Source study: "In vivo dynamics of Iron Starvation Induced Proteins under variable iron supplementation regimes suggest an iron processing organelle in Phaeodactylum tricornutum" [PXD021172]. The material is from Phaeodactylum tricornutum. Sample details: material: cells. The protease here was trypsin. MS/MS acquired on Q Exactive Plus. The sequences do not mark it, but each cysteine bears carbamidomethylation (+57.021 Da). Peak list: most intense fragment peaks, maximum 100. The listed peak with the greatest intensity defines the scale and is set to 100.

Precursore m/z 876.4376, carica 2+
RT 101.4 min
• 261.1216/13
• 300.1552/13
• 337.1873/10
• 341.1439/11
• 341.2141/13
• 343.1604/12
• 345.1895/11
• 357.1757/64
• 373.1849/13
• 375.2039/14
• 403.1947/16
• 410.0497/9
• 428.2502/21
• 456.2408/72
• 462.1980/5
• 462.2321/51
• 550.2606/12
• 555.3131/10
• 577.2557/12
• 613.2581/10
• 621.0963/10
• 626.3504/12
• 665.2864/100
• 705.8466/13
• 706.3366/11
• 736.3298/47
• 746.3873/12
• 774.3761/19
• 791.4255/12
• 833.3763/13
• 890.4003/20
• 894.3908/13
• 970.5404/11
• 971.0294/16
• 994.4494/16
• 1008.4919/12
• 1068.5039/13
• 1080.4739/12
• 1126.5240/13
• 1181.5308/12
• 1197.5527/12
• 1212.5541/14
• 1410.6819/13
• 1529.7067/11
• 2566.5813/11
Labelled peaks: 300.1552 = b3, 341.1439 = internal-DPAG, 357.1757 = b4, 373.1849 = internal-PAGF, 403.1947 = internal-PTGF, 428.2502 = a5, 456.2408 = b5, 462.2321 = y5, 550.2606 = internal-PTGFF, 555.3131 = b6, 577.2557 = y6, 626.3504 = b7, 665.2864 = internal-PTGFFD, 1126.5240 = y11, 1197.5527 = y12
Peptide candidates:
  DLAGVVAPTGFFDPAGFA: probable
Formula: C83H118N18O24
Precursor mass error: +2.3 ppm
Bond coverage: 7 of 17
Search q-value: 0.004
Protein match: Protein fucoxanthin chlorophyll a/c protein (Lhcx2, B7FR60)
Location: 29-46
Organism: Phaeodactylum tricornutum
Precursor neutral mass: 1750.861 Da
Order not fixed by the main ion series: D1-A3, P8-F12, P14-A18